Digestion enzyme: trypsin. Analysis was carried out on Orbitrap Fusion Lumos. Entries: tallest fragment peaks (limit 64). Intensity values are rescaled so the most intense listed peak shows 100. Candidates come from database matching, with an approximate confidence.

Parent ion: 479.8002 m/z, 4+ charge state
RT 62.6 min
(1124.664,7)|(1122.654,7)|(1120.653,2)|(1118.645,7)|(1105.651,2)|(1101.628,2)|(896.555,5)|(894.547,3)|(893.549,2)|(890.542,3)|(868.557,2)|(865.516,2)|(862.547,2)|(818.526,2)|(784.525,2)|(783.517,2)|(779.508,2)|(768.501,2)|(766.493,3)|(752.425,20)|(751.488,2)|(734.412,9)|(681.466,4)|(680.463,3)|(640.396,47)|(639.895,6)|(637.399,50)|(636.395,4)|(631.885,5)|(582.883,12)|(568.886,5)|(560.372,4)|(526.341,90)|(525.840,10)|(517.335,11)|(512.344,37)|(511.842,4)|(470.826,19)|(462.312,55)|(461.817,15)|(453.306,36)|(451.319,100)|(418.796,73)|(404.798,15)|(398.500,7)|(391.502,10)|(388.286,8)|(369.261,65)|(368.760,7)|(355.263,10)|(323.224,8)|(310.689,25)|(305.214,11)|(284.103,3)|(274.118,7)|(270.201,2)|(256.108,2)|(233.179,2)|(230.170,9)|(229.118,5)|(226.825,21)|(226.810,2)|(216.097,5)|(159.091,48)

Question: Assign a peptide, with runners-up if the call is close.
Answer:
  [+304.2071]-K[+304.2071]VSQLDWK[+304.2071]: high, 99%

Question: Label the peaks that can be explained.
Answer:
- y1, 451.319
- y2, 637.399
- y3, 752.425
- y4, 865.516
- b1 2+, 369.261
- b2 2+, 418.796
- b3 2+, 462.312
- b4 2+, 526.341
- b5 2+, 582.883
- b6 2+, 640.396
- y2-NH3 2+, 310.689
- y3-H2O, 734.412
- b3-H2O 2+, 453.306
- b4-H2O 2+, 517.335
- b6-NH3 2+, 631.885
- internal SQ, 216.097
- internal LD, 229.118
- imm. W, 159.091
- intact tag, 305.214

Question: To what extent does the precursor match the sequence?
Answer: The computed m/z is 479.8001; the error is therefore +0.2 ppm.